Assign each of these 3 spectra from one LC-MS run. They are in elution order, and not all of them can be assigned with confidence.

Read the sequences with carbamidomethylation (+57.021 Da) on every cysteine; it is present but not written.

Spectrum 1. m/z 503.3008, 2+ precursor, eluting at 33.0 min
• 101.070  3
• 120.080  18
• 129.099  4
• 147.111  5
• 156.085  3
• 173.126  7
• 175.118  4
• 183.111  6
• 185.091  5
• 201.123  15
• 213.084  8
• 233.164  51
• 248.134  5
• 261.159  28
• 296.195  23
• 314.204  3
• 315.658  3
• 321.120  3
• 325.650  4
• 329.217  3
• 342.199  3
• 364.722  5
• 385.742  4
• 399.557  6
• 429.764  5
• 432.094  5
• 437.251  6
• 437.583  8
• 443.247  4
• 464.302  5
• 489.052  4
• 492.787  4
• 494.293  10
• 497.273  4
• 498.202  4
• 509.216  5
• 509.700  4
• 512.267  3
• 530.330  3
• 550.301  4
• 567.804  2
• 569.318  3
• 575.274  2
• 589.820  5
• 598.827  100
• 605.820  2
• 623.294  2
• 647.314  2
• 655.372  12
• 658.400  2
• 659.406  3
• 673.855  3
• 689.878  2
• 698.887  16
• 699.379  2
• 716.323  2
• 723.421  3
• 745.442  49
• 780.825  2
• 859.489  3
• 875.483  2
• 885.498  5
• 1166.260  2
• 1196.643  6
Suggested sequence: none found

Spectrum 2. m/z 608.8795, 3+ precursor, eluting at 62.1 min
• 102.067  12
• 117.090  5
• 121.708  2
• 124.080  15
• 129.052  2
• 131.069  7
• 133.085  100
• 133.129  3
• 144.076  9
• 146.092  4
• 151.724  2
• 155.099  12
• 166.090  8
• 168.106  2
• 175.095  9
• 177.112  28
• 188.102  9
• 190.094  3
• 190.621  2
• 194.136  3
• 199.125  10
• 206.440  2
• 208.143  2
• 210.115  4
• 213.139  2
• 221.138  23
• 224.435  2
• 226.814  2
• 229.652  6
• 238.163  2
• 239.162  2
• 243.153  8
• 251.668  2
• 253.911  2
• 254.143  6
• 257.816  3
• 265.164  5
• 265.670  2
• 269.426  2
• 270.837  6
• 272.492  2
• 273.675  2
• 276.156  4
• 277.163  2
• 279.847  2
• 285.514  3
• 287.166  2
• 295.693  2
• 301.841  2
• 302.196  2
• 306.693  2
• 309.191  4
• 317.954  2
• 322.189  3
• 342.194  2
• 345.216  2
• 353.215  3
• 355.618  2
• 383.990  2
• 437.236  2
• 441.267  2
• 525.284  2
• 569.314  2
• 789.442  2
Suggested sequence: no confident match

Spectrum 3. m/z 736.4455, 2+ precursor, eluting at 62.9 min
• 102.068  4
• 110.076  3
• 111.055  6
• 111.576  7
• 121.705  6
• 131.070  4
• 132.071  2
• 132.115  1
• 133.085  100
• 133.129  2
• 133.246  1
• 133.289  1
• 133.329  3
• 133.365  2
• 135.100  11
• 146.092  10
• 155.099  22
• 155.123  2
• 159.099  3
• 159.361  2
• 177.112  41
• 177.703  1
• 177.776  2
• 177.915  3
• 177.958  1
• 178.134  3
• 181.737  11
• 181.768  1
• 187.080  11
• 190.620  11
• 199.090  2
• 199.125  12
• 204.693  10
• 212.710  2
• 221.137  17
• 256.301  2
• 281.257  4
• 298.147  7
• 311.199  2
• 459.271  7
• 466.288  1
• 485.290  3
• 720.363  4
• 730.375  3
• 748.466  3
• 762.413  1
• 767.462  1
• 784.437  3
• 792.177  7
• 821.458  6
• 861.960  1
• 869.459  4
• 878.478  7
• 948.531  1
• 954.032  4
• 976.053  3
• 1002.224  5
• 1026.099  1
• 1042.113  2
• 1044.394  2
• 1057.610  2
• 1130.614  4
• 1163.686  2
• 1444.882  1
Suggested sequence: no reliable match

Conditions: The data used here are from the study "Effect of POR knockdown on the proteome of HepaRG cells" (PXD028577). Source species: Homo sapiens. Proteomic effects of CRISPR/Cas9-mediated POR knockdown in the human hepatic cell line HepaRG were studied. Two independent POR knockdown lines were compared with a vector control line using label-free LC-MS/MS, with three biological replicates each. Cleavage enzyme: trypsin. Spectra from 6550 iFunnel Q-TOF LC/MS.